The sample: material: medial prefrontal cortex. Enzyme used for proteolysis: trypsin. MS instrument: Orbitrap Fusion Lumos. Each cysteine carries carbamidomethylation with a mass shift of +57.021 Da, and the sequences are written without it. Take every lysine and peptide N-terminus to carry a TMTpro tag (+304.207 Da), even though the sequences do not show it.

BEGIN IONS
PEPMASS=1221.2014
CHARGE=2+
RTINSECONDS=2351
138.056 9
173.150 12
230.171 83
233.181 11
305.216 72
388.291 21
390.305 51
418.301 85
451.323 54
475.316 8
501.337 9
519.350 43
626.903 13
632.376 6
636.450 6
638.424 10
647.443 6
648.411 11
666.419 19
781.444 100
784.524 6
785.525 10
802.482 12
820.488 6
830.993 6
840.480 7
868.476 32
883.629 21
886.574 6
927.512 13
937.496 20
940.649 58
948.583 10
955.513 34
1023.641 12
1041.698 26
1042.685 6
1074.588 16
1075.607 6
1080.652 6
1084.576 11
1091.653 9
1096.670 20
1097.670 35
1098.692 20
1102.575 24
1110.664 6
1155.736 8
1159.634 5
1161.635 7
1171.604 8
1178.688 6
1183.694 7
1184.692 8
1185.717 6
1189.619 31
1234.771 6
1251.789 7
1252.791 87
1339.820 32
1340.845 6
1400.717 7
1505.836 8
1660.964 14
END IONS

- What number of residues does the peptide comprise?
  14 residues long.

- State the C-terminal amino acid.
  Residue: lysine (K).

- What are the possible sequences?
  LTFDSSFSPNTGKK
Confidence: 99%

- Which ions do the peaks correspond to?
  305.216  tag ion
390.305  a1
418.301  b1
451.323  y1
501.337  b2-H2O
519.350  b2
638.424  a3
648.411  b3-H2O
666.419  b3
781.444  b4
802.482  internal-PNTGK
830.993  y10 2+
840.480  a5
868.476  b5
883.629  y2
927.512  a6
937.496  b6-H2O
940.649  y3
955.513  b6
1041.698  y4
1074.588  a7
1084.576  b7-H2O
1102.575  b7
1155.736  y5
1171.604  b8-H2O
1189.619  b8
1234.771  y6-H2O
1252.791  y6
1339.820  y7
1400.717  b10
1660.964  y10